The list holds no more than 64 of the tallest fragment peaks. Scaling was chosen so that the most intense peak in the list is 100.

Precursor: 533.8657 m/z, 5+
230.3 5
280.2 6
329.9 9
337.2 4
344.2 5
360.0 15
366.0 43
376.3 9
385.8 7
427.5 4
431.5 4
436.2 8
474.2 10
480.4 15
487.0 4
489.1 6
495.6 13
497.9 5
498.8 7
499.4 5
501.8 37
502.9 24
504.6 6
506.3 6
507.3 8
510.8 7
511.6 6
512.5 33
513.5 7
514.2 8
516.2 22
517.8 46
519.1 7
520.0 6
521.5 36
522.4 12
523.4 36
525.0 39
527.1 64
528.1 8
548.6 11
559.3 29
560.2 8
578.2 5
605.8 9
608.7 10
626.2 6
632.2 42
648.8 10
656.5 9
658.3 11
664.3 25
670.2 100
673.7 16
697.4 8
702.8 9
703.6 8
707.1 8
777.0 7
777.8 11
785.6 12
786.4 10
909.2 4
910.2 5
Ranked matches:
1) [TMT6plex]-NTNVNAM[Oxidation]HQVTDSHTPC[Carbamidomethyl]HK[TMT6plex]	almost certain, 99%
PTMs: a TMT 6/10/11-plex tag on the N-terminus, oxidation on M7, carbamidomethylation on C17 and a TMT 6/10/11-plex tag on K19 | Formula: C104[13C]8H179N33[15N]2O36S2 | Mass error: +0.7 ppm | Bonds covered: 10 of 18 | Species: Homo sapiens | Order not shown by the fragments: T2-N3, A6-V10, D12-H14, C17-H18
What each peak is: y1 = 376.3; y3^2 = 337.2; y4^2 = 385.8; y5^2 = 436.2; y8^2 = 605.8; y9^2 = 656.5; y14^3 = 632.2; y15^3 = 670.2; b1 = 344.2; b3 = 559.3; b4 = 658.3; b3 isotope = 560.2

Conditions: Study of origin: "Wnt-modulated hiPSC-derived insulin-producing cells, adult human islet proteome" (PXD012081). Derived from Homo sapiens. Sample conditions: run type: fraction series; material: hiPSC-derived pancreatic endocrine cells and adult pancreatic islets (mixed in TMT pool); extract: basic pH reversed-phase peptide fraction. Protease used: trypsin. Acquisition details: instrument Orbitrap Fusion, fragmentation CID. Fragment masses are of low resolution, good to about 0.5 m/z.